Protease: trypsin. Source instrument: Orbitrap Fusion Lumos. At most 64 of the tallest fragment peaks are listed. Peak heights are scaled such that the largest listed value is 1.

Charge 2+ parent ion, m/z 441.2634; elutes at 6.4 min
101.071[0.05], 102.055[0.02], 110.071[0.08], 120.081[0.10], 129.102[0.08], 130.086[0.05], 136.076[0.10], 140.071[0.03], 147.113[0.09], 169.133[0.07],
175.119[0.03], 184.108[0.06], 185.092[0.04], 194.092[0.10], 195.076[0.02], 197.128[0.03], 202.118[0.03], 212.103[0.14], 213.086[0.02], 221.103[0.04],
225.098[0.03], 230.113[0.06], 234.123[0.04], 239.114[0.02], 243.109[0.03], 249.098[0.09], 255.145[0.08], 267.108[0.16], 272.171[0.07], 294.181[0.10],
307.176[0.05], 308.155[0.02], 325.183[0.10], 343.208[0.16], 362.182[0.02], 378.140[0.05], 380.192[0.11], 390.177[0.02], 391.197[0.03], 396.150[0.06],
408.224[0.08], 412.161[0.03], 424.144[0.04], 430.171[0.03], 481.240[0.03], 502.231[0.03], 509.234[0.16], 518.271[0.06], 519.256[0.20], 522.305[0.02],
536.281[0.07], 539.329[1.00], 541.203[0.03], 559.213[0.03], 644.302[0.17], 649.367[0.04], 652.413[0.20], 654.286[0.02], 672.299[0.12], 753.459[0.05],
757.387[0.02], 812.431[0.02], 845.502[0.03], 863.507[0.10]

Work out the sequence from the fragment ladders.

The precursor m/z of 441.2634 at charge 2+ translates to a neutral mass of 880.512 Da.

y series read C-terminus first; origin at water plus a proton (19.018):
y1 175.119: +156.101 = R
y2 272.171: +97.052 = P
y3 343.208: +71.037 = A
y? 652.413: +309.205 = residues left unassigned
y? 753.459: +101.046 = T
Last y ion to MH+: 128.06 = Q

From these steps alone: QT{309.205}APR.

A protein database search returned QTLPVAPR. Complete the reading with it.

The gap of 309.205 is LPV, calculated 309.205.
Total: 880.513 Da calculated, 880.512 Da from the precursor.

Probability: 0.99
Annotated peaks: 175.119: y1+, 272.171: y2+, 343.208: y3+, 652.413: y6+, 753.459: y7+, 230.113: b2+, 255.145: y2-NH3+, 522.305: y5-NH3+, 212.103: b2-H2O+, 213.086: b2-NH3+, 325.183: b3-H2O+, 101.071: a1+, 202.118: a2+